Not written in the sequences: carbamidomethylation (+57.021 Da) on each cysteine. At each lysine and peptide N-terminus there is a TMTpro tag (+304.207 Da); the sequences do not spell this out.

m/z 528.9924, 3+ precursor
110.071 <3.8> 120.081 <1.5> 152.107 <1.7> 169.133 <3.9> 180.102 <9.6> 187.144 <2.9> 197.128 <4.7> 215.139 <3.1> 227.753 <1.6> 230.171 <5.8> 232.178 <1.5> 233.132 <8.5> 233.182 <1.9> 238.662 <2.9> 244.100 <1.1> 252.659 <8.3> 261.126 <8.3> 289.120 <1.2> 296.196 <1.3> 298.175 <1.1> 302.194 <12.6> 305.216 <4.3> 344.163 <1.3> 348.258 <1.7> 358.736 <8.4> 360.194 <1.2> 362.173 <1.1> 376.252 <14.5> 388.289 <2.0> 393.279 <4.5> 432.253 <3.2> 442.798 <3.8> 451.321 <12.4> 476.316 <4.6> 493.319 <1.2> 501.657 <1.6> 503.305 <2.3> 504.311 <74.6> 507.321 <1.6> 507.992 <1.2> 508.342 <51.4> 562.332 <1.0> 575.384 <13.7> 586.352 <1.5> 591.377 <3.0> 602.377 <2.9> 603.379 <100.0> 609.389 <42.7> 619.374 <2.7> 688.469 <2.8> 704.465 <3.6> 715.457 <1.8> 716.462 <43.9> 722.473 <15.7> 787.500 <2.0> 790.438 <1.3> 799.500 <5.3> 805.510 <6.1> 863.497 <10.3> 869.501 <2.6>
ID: AQVLM[Oxidation]LTGK, 99%
Theoretical neutral mass: 1583.9566 Da
Precursor mass error: -0.8 ppm
Matched intensity: 82%
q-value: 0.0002
Neutral mass: 1583.955 Da
Order not shown by the fragments: none
Explained peaks: 603.379 -> b3+, 504.311 -> b2+, 508.342 -> y2+, 716.462 -> b4+, 609.389 -> y3+, 722.473 -> y4+, 376.252 -> b1+, 575.384 -> a3+, 451.321 -> y1+, 863.497 -> b5+, 233.132 -> internal-LM[Oxidation]-CO, 261.126 -> internal-LM[Oxidation], 805.510 -> y5-CH4SO+, 799.500 -> b5-CH4SO+, 197.128 -> internal-LT-H2O, 476.316 -> a2+, 305.216 -> cleaved tag, 704.465 -> y4-H2O+, 215.139 -> internal-LT, 591.377 -> y3-H2O+, 187.144 -> internal-LT-CO, 688.469 -> a4+, 869.501 -> y5+, 348.258 -> a1+, 586.352 -> b3-NH3+, 296.196 -> y3-H2O++, 344.163 -> internal-M[Oxidation]LT-H2O, 360.194 -> internal-VLM[Oxidation], 362.173 -> internal-M[Oxidation]LT

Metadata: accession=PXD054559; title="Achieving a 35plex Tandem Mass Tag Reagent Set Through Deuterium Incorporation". The sample was obtained from Homo sapiens. Protease used: trypsin. The experiment used HCD for fragmentation.